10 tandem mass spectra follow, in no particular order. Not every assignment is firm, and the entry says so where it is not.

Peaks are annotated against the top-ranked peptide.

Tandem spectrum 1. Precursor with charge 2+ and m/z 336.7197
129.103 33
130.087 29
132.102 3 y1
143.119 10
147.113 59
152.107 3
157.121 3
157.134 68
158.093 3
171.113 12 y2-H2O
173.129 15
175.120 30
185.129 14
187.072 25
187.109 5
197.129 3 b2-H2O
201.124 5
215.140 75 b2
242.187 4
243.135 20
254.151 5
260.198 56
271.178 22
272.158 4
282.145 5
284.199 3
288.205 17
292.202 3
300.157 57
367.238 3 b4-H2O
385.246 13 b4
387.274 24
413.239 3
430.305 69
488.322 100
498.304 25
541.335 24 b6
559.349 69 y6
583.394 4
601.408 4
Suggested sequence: ITIGVGL
Chance of being right: 0.25
Other possibilities: LTLGVGL 0.25; none of these 0.50
These differ only by I and L, which have the same mass.

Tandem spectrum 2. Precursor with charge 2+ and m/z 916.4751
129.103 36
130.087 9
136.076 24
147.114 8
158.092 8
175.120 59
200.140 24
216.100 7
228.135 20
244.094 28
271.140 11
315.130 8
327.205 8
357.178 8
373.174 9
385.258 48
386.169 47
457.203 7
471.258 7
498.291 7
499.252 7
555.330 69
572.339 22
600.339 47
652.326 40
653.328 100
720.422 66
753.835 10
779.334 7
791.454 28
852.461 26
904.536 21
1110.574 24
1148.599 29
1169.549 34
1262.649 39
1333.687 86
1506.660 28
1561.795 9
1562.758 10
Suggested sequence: not identified

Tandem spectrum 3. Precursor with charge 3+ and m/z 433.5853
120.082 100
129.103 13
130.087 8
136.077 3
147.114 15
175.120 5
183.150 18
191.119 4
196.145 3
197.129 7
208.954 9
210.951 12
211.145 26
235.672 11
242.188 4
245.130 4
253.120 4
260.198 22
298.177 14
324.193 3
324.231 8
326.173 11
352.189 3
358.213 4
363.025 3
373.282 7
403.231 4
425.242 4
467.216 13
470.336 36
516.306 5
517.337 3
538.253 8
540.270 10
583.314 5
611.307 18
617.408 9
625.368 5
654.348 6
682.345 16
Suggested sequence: no confident match

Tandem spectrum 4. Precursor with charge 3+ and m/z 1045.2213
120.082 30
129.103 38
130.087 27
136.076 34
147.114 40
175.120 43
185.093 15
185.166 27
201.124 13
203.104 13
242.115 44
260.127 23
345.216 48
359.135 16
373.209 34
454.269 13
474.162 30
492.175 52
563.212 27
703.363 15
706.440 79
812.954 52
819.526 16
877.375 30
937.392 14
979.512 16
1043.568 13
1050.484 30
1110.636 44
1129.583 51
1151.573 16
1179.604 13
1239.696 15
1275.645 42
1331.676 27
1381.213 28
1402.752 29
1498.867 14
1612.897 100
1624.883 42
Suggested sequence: no peptide assigned

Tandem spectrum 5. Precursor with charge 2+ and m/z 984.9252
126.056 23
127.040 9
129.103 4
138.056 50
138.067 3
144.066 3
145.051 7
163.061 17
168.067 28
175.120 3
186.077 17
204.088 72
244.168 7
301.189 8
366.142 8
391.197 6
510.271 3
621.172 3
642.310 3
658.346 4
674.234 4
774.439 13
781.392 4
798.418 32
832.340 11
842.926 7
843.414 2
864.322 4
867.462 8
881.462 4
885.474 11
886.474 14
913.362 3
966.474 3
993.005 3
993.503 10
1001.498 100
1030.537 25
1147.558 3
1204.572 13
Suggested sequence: unassigned

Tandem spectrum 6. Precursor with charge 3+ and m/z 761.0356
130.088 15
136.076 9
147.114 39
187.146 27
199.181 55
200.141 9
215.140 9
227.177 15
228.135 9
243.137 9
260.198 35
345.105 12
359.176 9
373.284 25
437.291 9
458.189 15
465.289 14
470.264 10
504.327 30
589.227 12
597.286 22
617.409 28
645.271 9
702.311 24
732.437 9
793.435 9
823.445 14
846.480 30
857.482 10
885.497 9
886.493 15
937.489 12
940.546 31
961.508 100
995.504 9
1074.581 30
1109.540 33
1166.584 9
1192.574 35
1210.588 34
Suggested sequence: unknown

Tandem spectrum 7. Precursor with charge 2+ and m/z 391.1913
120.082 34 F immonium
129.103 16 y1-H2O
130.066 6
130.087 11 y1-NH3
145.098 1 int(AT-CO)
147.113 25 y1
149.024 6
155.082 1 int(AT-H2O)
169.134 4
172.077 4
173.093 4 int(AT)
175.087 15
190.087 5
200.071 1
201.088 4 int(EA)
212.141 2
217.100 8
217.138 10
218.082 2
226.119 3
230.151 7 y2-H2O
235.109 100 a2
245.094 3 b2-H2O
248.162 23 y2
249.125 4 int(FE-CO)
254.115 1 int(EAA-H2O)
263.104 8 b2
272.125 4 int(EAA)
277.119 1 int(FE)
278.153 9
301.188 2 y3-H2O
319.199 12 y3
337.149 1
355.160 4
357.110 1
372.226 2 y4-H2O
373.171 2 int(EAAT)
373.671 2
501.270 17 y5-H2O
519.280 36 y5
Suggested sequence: DFEAATK
Chance of being right: 0.70
Other possibilities: none of these 0.30

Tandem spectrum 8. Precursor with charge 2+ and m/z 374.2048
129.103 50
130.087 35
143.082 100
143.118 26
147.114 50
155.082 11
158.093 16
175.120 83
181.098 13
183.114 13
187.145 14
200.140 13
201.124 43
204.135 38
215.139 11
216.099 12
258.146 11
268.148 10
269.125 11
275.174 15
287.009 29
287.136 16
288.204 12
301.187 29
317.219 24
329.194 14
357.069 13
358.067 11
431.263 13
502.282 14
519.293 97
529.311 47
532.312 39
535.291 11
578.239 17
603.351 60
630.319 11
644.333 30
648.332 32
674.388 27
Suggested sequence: unidentified

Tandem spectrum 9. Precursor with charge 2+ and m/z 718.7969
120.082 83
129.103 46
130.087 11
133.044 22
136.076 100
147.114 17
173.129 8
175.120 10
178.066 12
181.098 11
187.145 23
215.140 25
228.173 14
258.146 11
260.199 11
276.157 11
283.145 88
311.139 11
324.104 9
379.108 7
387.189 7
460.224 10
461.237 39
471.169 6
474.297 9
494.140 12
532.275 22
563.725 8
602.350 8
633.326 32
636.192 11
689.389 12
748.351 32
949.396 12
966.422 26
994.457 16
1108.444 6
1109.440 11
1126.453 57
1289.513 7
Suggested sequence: no confident match

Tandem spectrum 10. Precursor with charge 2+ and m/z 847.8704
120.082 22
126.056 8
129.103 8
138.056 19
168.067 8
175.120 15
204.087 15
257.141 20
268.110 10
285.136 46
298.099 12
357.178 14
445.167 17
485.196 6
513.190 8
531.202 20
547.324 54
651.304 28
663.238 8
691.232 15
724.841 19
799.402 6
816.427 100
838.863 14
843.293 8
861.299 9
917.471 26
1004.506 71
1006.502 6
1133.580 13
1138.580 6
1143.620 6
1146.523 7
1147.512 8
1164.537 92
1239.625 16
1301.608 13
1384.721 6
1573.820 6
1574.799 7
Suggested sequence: none found

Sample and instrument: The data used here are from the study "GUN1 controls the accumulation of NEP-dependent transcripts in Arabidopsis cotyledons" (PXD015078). Sample species: Arabidopsis thaliana. The protease used was trypsin. These spectra were measured on Q Exactive.